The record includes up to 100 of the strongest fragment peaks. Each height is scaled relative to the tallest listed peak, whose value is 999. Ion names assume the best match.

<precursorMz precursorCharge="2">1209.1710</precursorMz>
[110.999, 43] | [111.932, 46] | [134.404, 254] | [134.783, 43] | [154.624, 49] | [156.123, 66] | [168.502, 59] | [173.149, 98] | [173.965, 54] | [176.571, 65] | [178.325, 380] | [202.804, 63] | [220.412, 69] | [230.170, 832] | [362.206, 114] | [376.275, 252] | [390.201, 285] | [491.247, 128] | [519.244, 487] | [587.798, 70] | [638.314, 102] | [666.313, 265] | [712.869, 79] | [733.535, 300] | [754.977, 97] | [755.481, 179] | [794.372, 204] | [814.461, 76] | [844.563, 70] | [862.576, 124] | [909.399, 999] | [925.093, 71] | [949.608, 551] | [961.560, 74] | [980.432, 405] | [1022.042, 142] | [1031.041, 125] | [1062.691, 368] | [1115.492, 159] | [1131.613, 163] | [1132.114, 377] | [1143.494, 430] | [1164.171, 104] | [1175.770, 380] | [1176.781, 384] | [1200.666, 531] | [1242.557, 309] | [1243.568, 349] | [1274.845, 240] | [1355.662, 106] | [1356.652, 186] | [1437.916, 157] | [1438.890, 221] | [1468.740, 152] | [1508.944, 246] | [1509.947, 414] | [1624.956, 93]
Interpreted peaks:
mz,ion
230.170,intact tag
362.206,a1
376.275,y1
390.201,b1
491.247,a2
519.244,b2
638.314,a3
666.313,b3
733.535,y2
754.977,y9^2+
794.372,b4
844.563,y3-H2O
862.576,y3
909.399,b5
949.608,y4
980.432,b6
1062.691,y5
1143.494,b7
1175.770,y6
1176.781,y6 iso1
1200.666,precursor-NH3^2+
1242.557,b8
1243.568,b8 iso1
1274.845,y7
1355.662,b9
1437.916,y8
1468.740,b10
1508.944,y9
1509.947,y9 iso1
Peptide: [TMT6plex]-C[Carbamidomethyl]EFQDAYVLLSEK[TMT6plex]K[TMT6plex] [confident]
Modifications: a TMT 6/10/11-plex tag on the N-terminus, carbamidomethylation on C1, a TMT 6/10/11-plex tag on K13 and a TMT 6/10/11-plex tag on K14 | Calculated mass: 2416.3281 Da | Error: -0.3 ppm | Bonds covered: 13 of 13 | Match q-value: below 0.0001 | Protein match: 60 kDa heat shock protein, mitochondrial (HSPD1, P10809) | Order not shown by the fragments: none

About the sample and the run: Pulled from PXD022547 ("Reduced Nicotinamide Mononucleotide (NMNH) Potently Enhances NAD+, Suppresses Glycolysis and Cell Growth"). Sample organism: Homo sapiens. Experimental condition: material: cultured cells. Cleavage enzyme: trypsin. Peptides were fragmented with HCD and the spectra were recorded on Orbitrap Fusion Lumos.